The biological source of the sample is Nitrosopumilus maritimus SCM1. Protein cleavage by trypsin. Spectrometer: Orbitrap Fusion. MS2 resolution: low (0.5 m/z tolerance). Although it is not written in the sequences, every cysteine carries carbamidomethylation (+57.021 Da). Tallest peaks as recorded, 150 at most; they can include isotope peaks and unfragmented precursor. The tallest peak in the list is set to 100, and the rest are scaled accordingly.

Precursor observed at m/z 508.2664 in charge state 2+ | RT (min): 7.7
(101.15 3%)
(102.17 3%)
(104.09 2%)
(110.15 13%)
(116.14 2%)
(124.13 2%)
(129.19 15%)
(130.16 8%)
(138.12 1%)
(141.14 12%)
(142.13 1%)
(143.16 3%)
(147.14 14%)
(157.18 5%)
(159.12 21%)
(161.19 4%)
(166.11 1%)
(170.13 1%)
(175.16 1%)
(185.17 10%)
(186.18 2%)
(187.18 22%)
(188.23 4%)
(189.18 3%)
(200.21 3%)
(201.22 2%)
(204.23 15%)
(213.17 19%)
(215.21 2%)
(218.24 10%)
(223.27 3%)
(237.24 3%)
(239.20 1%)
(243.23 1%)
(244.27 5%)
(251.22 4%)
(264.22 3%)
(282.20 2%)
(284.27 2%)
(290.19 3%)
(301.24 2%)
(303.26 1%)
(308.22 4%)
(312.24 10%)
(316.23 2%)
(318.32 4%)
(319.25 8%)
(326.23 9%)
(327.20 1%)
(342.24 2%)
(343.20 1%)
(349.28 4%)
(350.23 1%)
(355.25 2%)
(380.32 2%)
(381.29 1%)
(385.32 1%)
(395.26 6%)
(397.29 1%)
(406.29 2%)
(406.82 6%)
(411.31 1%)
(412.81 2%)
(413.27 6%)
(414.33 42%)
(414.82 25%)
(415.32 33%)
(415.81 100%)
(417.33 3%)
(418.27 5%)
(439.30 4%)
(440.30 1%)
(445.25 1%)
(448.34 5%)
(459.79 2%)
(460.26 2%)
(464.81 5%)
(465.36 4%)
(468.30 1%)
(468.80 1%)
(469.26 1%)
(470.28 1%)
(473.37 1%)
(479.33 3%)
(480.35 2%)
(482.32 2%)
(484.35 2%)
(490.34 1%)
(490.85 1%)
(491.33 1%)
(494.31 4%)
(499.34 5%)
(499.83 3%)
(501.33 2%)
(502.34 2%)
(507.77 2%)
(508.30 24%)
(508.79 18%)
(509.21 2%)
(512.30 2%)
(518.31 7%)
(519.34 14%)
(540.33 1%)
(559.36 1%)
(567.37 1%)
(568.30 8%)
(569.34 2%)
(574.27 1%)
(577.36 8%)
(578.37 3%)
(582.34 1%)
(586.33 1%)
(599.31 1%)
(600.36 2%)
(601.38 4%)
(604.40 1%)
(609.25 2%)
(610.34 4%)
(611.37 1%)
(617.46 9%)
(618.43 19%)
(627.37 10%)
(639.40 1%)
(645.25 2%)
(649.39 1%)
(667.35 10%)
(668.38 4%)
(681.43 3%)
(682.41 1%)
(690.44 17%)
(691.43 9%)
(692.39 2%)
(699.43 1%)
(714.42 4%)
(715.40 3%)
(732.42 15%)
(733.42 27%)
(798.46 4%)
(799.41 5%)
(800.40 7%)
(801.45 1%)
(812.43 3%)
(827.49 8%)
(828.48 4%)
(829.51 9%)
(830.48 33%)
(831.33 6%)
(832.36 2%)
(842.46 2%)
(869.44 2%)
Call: STHLEVMAK [99%]
Mods: none | Elemental formula: C43H74N12O14S | Error: +1.4 ppm | Matched intensity: 23% | Bonds covered: 7 of 8 | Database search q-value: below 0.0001 | Protein match: Large ribosomal subunit protein uL4 (rpl4, A9A5J3) | Location: 261-269 | Organism: Nitrosopumilus maritimus | Neutral mass: 1014.518 Da
Ion assignments: 414.33 y7^2 | 690.44 y6 | 129.19 y1-18 | 147.14 y1 | 110.15 imm. H | 218.24 y2 | 667.35 b6 | 326.23 b3 | 691.43 y6 M+1 | 827.49 y7 | 568.30 b5 | 577.36 y5 | 448.34 y4 | 349.28 y3 | 798.46 b7 | 828.48 y7 M+1 | 161.19 a2 | 439.30 b4 | 668.38 b6 M+1 | 308.22 b3-18 | 578.37 y5 M+1 | 200.21 y2-18 | 569.34 b5 M+1 | 869.44 b8 | 350.23 y3 M+1 | 440.30 b4 M+1